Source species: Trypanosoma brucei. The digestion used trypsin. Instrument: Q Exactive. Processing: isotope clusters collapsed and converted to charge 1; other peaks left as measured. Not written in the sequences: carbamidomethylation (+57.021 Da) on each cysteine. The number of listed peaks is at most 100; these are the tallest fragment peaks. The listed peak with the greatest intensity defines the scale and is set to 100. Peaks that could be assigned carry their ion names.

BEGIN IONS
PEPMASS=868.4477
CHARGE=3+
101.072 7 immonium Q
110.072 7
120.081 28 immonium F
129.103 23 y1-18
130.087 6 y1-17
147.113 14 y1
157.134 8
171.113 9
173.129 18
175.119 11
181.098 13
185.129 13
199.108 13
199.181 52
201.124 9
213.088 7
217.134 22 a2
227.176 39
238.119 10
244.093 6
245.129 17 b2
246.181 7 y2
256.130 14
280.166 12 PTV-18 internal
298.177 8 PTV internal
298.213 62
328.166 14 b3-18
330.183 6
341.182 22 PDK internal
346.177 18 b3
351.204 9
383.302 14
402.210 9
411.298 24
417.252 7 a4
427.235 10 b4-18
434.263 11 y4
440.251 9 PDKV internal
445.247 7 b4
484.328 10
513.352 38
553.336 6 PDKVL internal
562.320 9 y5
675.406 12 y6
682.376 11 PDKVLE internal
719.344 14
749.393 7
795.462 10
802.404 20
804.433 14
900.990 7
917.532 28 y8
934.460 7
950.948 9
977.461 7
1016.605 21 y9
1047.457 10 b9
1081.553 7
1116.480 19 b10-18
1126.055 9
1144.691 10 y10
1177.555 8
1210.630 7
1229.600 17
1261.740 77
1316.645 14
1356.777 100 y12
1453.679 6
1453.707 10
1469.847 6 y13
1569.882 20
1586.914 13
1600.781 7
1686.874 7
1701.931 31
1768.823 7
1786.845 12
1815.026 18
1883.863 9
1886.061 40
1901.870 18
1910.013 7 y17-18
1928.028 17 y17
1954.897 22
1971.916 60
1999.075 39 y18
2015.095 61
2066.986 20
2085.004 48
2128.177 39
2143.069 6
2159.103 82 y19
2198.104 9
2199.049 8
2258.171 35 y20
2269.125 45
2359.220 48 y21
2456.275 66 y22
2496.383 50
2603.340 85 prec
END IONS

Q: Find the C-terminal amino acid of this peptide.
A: K (lysine).

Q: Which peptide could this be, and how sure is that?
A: FPTVCAQNESLPDKVLELQSTVK, probability 0.99

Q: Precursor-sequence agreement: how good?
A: The mass error is -3.8 ppm, as the calculated m/z is 868.4510.

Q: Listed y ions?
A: y1, y2, y4, y5, y6, y8, y9, y10, y12, y13, y17, y18, y19, y20, y21 and y22.